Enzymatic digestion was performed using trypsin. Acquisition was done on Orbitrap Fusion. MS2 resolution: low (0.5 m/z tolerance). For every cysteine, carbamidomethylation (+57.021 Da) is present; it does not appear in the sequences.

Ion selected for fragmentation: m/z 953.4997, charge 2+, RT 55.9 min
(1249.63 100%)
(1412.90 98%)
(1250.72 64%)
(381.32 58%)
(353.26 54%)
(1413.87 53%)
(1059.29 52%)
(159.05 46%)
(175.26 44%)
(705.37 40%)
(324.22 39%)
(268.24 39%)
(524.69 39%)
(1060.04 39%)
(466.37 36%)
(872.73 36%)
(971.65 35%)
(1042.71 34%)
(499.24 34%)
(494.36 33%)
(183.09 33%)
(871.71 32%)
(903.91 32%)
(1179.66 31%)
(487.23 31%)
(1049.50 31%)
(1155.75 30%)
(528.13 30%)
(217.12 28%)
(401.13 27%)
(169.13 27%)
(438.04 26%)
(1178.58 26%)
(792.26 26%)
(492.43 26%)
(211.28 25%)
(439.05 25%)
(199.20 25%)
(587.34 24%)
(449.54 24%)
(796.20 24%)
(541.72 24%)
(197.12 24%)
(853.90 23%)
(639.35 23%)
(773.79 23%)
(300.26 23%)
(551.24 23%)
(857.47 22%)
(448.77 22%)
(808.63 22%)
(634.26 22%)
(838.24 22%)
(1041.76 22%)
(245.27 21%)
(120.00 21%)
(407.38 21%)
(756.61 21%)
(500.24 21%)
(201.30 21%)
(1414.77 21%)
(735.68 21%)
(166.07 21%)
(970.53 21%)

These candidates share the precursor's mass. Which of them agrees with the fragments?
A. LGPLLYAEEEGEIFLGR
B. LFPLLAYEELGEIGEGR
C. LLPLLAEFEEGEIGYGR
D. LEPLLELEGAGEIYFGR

Best fit: A
How many b and y ions does each candidate match? 11 for A, 1 for B, 5 for C and 2 for D.

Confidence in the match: 0.99
Fragment annotation: imm. F = 120.00, y1 = 175.26, b3 = 268.24, b4 = 381.32, a5 = 466.37, y4 = 492.43, b5 = 494.36, y5-H2O = 587.34, b6-H2O = 639.35, b8 = 857.47, y9 = 1049.50, y10 = 1178.58, y11 = 1249.63, y11 iso1 = 1250.72, y12 = 1412.90, y12 iso1 = 1413.87